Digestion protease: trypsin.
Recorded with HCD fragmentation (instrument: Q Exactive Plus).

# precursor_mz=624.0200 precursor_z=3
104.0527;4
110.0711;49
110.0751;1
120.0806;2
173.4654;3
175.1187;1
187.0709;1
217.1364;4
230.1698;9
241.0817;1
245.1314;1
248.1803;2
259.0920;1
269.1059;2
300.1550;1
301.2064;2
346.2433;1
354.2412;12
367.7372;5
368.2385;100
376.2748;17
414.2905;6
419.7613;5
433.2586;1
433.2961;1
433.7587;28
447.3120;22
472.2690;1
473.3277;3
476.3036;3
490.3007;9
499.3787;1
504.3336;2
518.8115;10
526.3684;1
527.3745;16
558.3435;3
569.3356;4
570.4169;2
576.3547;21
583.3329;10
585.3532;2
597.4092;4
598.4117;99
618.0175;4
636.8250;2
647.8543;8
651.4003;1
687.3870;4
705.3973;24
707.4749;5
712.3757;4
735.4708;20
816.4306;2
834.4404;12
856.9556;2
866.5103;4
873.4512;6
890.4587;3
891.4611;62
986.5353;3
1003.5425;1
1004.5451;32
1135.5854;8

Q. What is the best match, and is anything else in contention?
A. (+229.16)-ALLAHMLGEEEAK(+229.16) - 0.99

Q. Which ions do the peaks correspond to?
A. {"imm. M": 104.0527, "imm. H": 110.0711, "int. GE": 187.0709, "int. ML-CO": 217.1364, "intact tag": 230.1698, "int. EE-H2O": 241.0817, "int. ML": 245.1314, "int. EE": 259.0920, "int. HM": 269.1059, "int. LGE": 300.1550, "b1": 301.2064, "b5++": 368.2385, "y1": 376.2748, "b2": 414.2905, "b6++": 433.7587, "y2": 447.3120, "b7++": 490.3007, "a3": 499.3787, "b8++": 518.8115, "b3": 527.3745, "y3-H2O": 558.3435, "a4": 570.4169, "y3": 576.3547, "b9++": 583.3329, "b4": 598.4117, "precursor-H2O+++": 618.0175, "y9++": 636.8250, "b10++": 647.8543, "y4-H2O": 687.3870, "y4": 705.3973, "a5": 707.4749, "b11++": 712.3757, "b5": 735.4708, "y5-H2O": 816.4306, "y5": 834.4404, "b6": 866.5103, "y6-H2O": 873.4512, "y6": 891.4611, "y7-H2O": 986.5353, "y7": 1004.5451, "y8": 1135.5854}